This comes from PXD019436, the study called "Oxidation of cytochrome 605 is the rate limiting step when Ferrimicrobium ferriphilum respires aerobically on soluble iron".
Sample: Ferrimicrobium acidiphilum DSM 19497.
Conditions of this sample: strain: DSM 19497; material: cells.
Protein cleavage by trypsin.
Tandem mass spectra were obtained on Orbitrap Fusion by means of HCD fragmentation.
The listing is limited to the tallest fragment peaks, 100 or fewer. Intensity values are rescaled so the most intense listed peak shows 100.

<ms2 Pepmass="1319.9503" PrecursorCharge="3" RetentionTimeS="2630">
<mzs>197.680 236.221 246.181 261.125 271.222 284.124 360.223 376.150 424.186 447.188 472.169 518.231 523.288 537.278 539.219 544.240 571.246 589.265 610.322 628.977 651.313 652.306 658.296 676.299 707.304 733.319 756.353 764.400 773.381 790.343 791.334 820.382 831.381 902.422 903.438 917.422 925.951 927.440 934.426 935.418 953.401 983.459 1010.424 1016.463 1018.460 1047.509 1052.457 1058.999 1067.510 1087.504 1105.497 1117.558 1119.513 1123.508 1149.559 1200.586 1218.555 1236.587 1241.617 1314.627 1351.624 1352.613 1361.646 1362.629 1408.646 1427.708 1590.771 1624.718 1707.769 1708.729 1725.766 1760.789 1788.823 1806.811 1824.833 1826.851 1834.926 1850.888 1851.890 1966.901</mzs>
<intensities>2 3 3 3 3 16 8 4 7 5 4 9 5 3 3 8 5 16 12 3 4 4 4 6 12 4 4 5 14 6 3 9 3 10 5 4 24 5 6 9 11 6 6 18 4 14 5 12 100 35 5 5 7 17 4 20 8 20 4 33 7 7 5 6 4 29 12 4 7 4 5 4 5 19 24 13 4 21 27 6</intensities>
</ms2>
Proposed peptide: AIM[Oxidation]DAASGGYGLIDGTDTVPADPYYLNLANEYSYNVK
Confidence: 99%
Calculated mass: 3956.8302 Da; Mass error: -0.3 ppm; Explained intensity: 81%; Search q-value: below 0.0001; Organism: Ferrimicrobium acidiphilum; Observed mass: 3956.829 Da; Residues whose order the peaks leave open: A1-D4, T16-D17, P20-A21, P23-Y24, V36-K37
Assignments: 246.181 (y2) | 261.125 (internal IM[Oxidation]) | 284.124 (internal PAD) | 360.223 (y3) | 376.150 (internal DPY) | 424.186 (internal PYY) | 447.188 (b4) | 518.231 (b5) | 523.288 (y4) | 544.240 (internal PADPY) | 571.246 (b6-H2O) | 589.265 (b6) | 610.322 (y5) | 651.313 (internal PYYLN) | 658.296 (b7-H2O) | 676.299 (b7) | 707.304 (internal PADPYY) | 733.319 (b8) | 756.353 (y6-NH3) | 764.400 (internal PYYLNL) | 773.381 (y6) | 790.343 (b9) | 902.422 (y7) | 917.422 (y15-NH3^2+) | 925.951 (y15^2+) | 953.401 (b10) | 983.459 (y16^2+) | 1010.424 (b11) | 1016.463 (y8) | 1058.999 (y18-NH3^2+) | 1067.510 (y18^2+) | 1087.504 (y9) | 1105.497 (b12-H2O) | 1123.508 (b12) | 1200.586 (y10) | 1236.587 (b13) | 1314.627 (y11) | 1351.624 (b14) | 1352.613 (y24-H2O^2+) | 1361.646 (y24^2+) | 1408.646 (b15) | 1427.708 (y12) | 1590.771 (y13) | 1624.718 (b17) | 1707.769 (b18-H2O) | 1725.766 (b18) | 1806.811 (b19-H2O) | 1824.833 (b19) | 1850.888 (y15) | 1851.890 (y15 iso1)